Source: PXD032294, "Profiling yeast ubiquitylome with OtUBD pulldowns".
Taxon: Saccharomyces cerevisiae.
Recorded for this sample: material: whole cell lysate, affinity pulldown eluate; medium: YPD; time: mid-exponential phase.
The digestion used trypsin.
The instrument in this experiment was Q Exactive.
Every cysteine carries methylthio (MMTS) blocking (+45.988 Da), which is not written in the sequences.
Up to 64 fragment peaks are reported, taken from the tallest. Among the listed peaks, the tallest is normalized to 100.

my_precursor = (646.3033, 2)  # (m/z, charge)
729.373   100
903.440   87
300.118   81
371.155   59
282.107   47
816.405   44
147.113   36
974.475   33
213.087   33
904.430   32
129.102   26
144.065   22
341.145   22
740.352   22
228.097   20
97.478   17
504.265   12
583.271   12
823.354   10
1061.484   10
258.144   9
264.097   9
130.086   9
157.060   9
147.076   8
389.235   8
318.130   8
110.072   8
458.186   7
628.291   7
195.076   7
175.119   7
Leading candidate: (+42.01)-TSSASSPQDLEK, probability 99%
Molecular formula: C52H86N14O24
Calculated monoisotopic mass: 1290.5939 Da
Mass error: -1.5 ppm
Matched intensity: 74%
Cleavages seen: 8 of 11
Protein: Ammonia transport outward protein 3 (ATO3, Q12359)
Organism: Saccharomyces cerevisiae
Stretches of unproven order: P7-Q8, L10-E11
Peak annotations: 729.373 y6, 903.440 y8, 300.118 b3-H2O, 371.155 b4-H2O, 816.405 y7, 147.113 y1, 974.475 y9, 213.087 b2-H2O, 129.102 y1-H2O, 144.065 b1, 341.145 int. PQD, 504.265 y4, 583.271 int. PQDLE, 258.144 y2-H2O, 130.086 y1-NH3, 389.235 y3, 318.130 b3, 458.186 b5-H2O